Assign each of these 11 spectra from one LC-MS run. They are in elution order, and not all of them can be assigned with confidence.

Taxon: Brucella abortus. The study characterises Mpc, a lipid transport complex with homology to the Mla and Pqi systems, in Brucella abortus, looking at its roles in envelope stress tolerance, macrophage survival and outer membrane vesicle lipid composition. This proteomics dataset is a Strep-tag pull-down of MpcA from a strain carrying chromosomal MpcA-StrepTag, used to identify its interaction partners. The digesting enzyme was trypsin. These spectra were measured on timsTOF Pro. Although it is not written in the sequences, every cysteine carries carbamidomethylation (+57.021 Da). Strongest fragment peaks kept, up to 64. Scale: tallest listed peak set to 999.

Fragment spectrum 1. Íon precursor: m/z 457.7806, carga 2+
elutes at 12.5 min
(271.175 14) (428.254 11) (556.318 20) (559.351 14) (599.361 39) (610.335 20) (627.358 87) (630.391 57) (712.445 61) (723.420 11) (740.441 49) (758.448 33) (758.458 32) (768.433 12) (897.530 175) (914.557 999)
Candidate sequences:
  RQAISAIR, probability 99%
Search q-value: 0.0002
Species: Brucella abortus
Fragment ions: 559.35 = y5, 630.39 = y6 +A, 758.45 = y7 +Q, 556.32 = b5, 627.36 = b6 +A, 740.44 = b7 +I, 271.18 = y2-NH3, 428.25 = y4-H2O, 610.34 = b6-NH3, 723.42 = b7-NH3, 599.36 = a6, 712.45 = a7, 914.56 = p

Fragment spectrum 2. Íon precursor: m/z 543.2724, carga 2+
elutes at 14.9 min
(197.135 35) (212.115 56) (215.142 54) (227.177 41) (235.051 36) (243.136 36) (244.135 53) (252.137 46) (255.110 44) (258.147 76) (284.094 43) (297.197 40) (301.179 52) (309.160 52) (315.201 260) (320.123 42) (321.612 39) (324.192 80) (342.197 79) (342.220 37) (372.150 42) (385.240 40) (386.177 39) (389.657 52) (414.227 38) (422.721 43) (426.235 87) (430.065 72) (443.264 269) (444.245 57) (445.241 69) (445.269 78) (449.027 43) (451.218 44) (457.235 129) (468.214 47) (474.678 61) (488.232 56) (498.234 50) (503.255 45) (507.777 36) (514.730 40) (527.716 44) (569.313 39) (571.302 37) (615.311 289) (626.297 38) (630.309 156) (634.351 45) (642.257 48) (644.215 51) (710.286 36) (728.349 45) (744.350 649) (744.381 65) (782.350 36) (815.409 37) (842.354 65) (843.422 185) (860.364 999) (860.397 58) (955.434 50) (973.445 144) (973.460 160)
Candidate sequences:
  ELVEGDPAQK, probability 90%
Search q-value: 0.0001
Species: Brucella abortus
Fragment ions: 443.26 = y4, 615.31 = y6 +GD, 744.35 = y7 +E, 843.42 = y8 +V, 243.14 = b2 +EL, 342.20 = b3 +V, 258.15 = y2-NH3, 426.24 = y4-NH3, 324.19 = b3-H2O, 215.14 = a2
Probably co-isolated: ILDDGEEPAK (2+, m/z 543.77): 227.18 = b2, 315.20 = y3, 444.25 = y4, 630.31 = y6, 860.36 = y8, 973.45 = y9

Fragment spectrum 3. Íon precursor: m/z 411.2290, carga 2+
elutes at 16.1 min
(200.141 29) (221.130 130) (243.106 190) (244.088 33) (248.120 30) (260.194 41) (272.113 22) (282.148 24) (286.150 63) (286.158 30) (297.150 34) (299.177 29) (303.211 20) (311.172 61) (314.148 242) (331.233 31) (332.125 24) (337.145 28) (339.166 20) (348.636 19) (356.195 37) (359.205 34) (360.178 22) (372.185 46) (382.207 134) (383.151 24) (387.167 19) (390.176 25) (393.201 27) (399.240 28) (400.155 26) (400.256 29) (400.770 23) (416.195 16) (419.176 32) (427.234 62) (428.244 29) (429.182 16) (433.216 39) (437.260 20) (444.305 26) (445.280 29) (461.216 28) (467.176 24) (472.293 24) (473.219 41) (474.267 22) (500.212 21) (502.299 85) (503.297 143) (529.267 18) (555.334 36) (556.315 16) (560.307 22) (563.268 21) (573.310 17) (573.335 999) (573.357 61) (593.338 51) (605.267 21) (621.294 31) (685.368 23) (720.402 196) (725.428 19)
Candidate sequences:
  TFAGNAIK, probability 99%
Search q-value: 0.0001
Species: Brucella abortus
Fragment ions: 260.19 = y2 +IK, 331.23 = y3 +A, 445.28 = y4 +N, 502.30 = y5 +G, 573.34 = y6 +A, 720.40 = y7 +F, 428.24 = y4-NH3, 556.32 = y6-NH3, 473.22 = b5-H2O, 221.13 = a2, 243.11 = AGN internal, 314.15 = AGNA internal, 356.20 = GNAI internal, 390.18 = FAGN internal

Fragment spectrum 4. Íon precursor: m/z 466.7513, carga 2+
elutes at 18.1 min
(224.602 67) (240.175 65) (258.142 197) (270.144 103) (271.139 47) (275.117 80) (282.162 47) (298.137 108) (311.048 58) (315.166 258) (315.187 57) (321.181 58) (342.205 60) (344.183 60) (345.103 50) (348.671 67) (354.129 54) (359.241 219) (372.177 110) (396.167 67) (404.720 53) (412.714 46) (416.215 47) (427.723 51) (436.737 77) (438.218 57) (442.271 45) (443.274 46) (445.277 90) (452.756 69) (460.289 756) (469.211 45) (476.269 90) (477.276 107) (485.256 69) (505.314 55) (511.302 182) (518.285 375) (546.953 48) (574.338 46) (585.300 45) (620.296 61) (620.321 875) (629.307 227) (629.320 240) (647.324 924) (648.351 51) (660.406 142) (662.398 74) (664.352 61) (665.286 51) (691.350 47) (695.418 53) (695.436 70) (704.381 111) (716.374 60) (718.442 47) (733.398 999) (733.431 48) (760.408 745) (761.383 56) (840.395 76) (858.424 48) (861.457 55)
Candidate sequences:
  ATIEEIEK, probability 99%
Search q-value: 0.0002
Species: Brucella abortus
Fragment ions: 518.29 = y4, 647.32 = y5 +E, 760.41 = y6 +I, 861.46 = y7 +T, 258.14 = y2-H2O, 629.32 = y5-H2O, 315.17 = y5-H2O²⁺, 344.18 = TIE internal, 372.18 = IEE internal
Probably co-isolated: SNLCTAIR (2+, m/z 467.74): 359.24 = y3, 460.29 = y4, 620.32 = y5, 733.40 = y6

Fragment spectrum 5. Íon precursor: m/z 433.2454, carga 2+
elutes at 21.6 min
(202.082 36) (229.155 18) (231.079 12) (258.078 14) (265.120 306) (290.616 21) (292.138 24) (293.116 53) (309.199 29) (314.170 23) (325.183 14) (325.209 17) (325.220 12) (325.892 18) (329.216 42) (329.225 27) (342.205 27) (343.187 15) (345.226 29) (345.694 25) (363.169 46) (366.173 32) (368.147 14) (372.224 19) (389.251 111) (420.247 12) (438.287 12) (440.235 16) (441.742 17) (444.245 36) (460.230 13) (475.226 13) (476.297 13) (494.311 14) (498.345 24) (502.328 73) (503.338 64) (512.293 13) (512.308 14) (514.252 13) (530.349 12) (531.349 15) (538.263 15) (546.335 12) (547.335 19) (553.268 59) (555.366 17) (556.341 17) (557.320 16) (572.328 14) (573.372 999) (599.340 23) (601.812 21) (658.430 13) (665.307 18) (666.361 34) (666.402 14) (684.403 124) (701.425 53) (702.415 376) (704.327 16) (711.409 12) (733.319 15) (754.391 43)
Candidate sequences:
  YEAVKGAK, probability 75%
  anything else, probability 25%
Fragment ions: 502.33 = y5, 573.37 = y6 +A, 702.42 = y7 +E, 293.12 = b2 +YE, 556.34 = y6-NH3, 684.40 = y7-H2O, 265.12 = a2

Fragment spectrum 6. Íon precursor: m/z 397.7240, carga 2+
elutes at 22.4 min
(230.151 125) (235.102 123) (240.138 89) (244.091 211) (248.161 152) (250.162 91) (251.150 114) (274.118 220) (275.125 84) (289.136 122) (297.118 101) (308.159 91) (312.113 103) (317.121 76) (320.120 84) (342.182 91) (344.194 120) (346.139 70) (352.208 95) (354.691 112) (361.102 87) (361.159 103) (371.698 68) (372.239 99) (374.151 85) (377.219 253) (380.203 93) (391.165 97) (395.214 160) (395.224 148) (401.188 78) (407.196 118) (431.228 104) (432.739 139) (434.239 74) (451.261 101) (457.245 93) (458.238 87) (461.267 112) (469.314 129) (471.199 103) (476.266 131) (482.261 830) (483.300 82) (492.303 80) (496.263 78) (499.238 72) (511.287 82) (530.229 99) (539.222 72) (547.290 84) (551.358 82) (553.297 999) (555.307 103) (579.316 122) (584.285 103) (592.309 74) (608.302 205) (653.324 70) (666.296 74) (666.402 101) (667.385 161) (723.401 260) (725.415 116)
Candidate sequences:
  AGLASFTK, probability 98%
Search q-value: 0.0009
Species: Brucella abortus
Fragment ions: 248.16 = y2 +TK, 395.22 = y3 +F, 482.26 = y4 +S, 553.30 = y5 +A, 723.40 = y7 +GL, 547.29 = b6, 230.15 = y2-H2O, 377.22 = y3-H2O

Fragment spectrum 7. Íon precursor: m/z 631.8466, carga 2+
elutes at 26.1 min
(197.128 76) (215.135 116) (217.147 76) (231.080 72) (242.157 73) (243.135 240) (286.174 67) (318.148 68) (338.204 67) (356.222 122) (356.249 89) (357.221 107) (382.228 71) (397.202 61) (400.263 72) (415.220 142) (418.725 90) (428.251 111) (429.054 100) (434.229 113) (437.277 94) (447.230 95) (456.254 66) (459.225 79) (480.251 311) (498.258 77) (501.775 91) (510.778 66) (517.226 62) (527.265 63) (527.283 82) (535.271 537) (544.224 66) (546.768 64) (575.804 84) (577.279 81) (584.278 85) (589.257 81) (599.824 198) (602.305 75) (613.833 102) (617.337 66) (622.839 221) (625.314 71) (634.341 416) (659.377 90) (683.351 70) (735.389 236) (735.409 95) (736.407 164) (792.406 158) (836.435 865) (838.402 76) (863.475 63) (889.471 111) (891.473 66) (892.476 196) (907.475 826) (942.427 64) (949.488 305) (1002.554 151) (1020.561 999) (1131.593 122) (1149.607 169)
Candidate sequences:
  IEIATTVTGETK, probability 99%
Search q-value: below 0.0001
Species: Brucella abortus
Fragment ions: 434.23 = y4, 535.27 = y5 +T, 634.34 = y6 +V, 735.39 = y7 +T, 836.44 = y8 +T, 418.73 = y8²⁺, 907.48 = y9 +A, 1020.56 = y10 +I, 510.78 = y10²⁺, 1149.61 = y11 +E, 243.14 = b2 +IE, 356.22 = b3 +I, 889.47 = y9-H2O, 1002.55 = y10-H2O, 501.78 = y10-H2O²⁺, 1131.59 = y11-H2O, 338.20 = b3-H2O, 215.14 = a2, 622.84 = p-H2O²⁺, 415.22 = EIAT internal

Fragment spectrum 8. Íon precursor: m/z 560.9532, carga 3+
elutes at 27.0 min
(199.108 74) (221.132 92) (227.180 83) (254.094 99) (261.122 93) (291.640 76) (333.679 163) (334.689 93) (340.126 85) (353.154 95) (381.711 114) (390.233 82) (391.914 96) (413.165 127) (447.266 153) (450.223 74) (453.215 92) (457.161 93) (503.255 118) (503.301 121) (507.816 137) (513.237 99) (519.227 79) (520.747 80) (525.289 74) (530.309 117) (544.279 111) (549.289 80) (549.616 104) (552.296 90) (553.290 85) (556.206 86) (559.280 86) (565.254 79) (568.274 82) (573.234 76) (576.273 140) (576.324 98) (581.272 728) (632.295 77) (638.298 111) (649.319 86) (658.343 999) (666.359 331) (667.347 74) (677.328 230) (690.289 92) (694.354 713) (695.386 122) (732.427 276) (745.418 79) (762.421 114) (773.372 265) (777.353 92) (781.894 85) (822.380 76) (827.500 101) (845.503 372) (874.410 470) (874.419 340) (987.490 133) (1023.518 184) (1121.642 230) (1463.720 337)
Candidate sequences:
  LSHDQLLTDPDEAVK, probability 90%
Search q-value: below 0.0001
Species: Brucella abortus
Fragment ions: 658.34 = y6, 773.37 = y7 +D, 874.42 = y8 +T, 987.49 = y9 +L, 453.22 = b4, 581.27 = b5 +Q, 694.35 = b6 +L, 1023.52 = b9 +LTD, 1463.72 = y13-NH3, 677.33 = b6-NH3, 503.26 = b9-H2O²⁺, 666.36 = a6, 340.13 = SHD internal, 457.16 = DPDE internal

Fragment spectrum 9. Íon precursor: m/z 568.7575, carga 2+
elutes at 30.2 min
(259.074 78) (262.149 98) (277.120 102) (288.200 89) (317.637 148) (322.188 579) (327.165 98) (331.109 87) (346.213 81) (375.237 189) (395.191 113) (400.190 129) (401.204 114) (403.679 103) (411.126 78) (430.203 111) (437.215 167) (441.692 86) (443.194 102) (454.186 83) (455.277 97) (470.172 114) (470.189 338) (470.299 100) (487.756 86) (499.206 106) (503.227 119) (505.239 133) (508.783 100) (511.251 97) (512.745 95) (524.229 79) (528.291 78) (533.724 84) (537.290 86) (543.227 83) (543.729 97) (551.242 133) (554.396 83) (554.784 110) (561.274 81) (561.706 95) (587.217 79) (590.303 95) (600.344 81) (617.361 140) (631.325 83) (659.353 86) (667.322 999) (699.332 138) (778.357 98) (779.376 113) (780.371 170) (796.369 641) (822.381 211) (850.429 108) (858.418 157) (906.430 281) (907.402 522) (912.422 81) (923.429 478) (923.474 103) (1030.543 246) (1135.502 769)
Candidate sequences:
  DPQEVMDFR, probability 99%
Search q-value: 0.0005
Species: Brucella abortus
Fragment ions: 322.19 = y2 +FR, 437.22 = y3 +D, 667.32 = y5 +VM, 796.37 = y6 +E, 470.19 = b4, 778.36 = y6-H2O, 907.40 = y7-NH3, 551.24 = b5-H2O

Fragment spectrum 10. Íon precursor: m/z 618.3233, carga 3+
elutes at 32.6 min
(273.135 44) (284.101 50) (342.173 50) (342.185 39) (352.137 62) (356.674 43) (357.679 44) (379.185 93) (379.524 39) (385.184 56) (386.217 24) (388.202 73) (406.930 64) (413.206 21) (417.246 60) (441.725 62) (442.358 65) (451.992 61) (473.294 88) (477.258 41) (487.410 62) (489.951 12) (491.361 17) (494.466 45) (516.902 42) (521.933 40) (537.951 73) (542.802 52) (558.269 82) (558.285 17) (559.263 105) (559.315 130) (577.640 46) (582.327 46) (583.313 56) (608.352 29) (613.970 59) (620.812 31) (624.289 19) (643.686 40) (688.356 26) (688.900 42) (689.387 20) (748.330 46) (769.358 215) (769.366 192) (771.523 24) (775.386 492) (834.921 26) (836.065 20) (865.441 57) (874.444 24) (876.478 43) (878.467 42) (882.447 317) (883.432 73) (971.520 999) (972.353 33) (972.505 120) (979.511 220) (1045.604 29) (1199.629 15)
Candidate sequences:
  HYSVAPGGLPVSESLPSR, probability 90%
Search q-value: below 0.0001
Species: Brucella abortus
Fragment ions: 559.32 = y5, 688.36 = y6 +E, 775.39 = y7 +S, 388.20 = y7²⁺, 971.52 = y9 +PV, 542.80 = y10²⁺ +L, 558.27 = b5, 356.67 = b7²⁺ +PG, 769.37 = b8 +G, 385.18 = b8²⁺, 882.45 = b9 +L, 441.73 = b9²⁺, 979.51 = b10 +P, 583.31 = b12²⁺ +VS, 342.17 = y3-NH3, 477.26 = y9-H2O²⁺, 273.14 = a2, 413.21 = PVSE internal

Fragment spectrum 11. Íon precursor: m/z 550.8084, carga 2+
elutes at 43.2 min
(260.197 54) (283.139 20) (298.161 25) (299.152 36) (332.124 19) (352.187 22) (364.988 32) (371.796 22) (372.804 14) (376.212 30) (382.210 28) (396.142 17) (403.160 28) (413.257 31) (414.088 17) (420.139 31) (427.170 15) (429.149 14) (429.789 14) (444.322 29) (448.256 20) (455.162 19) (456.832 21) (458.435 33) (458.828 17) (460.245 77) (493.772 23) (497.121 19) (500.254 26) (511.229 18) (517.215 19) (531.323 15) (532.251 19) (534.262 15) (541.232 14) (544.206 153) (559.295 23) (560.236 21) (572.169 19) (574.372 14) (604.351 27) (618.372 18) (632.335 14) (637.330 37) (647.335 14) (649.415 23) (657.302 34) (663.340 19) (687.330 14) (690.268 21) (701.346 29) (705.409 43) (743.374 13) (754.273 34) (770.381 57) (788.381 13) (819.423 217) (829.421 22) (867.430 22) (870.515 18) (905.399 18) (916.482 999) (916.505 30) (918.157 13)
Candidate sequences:
  ALPDMEAILK, probability 85%
  anything else, probability 15%
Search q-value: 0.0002
Species: Brucella abortus
Fragment ions: 260.20 = y2 +LK, 444.32 = y4 +AI, 819.42 = y7 +DME, 916.48 = y8 +P, 657.30 = b6, 544.21 = PDMEA internal